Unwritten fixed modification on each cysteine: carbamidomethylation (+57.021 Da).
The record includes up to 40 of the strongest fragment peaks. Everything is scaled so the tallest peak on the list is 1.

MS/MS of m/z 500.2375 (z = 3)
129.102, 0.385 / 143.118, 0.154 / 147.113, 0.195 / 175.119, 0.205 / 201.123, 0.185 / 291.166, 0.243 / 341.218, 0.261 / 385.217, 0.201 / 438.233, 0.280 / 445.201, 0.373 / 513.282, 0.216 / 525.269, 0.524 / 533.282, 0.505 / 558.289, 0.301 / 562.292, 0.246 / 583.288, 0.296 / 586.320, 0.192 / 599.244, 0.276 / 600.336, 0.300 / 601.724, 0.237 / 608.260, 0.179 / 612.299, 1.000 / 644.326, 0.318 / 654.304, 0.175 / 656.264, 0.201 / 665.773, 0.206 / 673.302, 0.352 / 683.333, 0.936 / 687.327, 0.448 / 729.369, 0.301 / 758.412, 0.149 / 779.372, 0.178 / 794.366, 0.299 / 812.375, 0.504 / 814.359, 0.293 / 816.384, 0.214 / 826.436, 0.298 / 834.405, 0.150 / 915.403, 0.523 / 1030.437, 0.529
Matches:
1. NKSDLEEASSFGSK - 99%
Monoisotopic mass: 1497.6947 Da
Cleavages seen: 9 of 13
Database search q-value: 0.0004
From protein: Suppressor of forked domain-containing protein (PPAR00522_LOCUS22301, A0A7S0VQJ0)
Labelled peaks: 129.10 -> y1-H2O | 147.11 -> y1 | 291.17 -> y3 | 438.23 -> y4 | 445.20 -> b4 | 525.27 -> y5 | 558.29 -> b5 | 612.30 -> y6 | 683.33 -> y7 | 687.33 -> b6 | 794.37 -> y8-H2O | 812.38 -> y8 | 816.38 -> b7

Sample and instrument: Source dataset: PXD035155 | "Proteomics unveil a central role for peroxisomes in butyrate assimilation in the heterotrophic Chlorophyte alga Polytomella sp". The sample is from Polytomella sp. SAG 198.80. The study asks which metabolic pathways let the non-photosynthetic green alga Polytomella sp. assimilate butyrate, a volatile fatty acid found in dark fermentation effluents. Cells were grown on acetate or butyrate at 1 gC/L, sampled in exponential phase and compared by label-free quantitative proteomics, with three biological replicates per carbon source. Recorded for this sample: strain: SAG 198.80; material: cells; medium: HAP medium with acetate (1 gC/L); time: exponential growth phase. Proteins were cut into peptides with trypsin. Source instrument: Q Exactive HF.